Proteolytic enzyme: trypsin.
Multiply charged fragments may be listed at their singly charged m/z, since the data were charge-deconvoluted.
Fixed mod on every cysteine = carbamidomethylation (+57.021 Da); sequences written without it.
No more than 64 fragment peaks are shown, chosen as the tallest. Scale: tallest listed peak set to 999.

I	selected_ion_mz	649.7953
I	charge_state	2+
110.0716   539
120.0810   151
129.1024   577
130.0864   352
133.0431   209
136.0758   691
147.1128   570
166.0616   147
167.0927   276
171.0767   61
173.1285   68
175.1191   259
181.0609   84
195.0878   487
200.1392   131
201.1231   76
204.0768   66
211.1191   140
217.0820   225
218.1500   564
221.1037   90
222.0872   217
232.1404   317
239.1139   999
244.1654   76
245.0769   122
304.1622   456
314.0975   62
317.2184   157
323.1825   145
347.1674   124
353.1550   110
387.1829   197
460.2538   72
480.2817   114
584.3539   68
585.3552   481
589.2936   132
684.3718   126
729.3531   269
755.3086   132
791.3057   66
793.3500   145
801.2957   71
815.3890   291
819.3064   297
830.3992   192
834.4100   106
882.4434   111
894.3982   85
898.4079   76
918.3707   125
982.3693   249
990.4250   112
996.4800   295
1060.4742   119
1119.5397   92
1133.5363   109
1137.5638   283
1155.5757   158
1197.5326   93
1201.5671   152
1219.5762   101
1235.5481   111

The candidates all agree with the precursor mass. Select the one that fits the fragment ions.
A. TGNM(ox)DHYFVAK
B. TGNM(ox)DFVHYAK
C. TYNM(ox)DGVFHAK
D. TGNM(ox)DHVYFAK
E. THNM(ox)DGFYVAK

Pick E, THNM(ox)DGFYVAK. The b and y ions that match come to 5 for A, 4 for B, 3 for C, 3 for D and 11 for E.

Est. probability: 99%
Identified fragments:
- 110.0716: imm(H)
- 120.0810: imm(F)
- 129.1024: y1-18
- 130.0864: y1-17
- 136.0758: imm(Y)
- 147.1128: y1
- 200.1392: y2-18
- 201.1231: y2-17
- 211.1191: a2
- 218.1500: y2
- 221.1037: b2-18
- 239.1139: b2
- 317.2184: y3
- 353.1550: b3
- 480.2817: y4
- 684.3718: y6
- 755.3086: b7-64
- 801.2957: b7-18
- 819.3064: b7
- 918.3707: b8-64
- 982.3693: b8
- 996.4800: y9-64
- 1060.4742: y9
- 1133.5363: y10-64
- 1197.5326: y10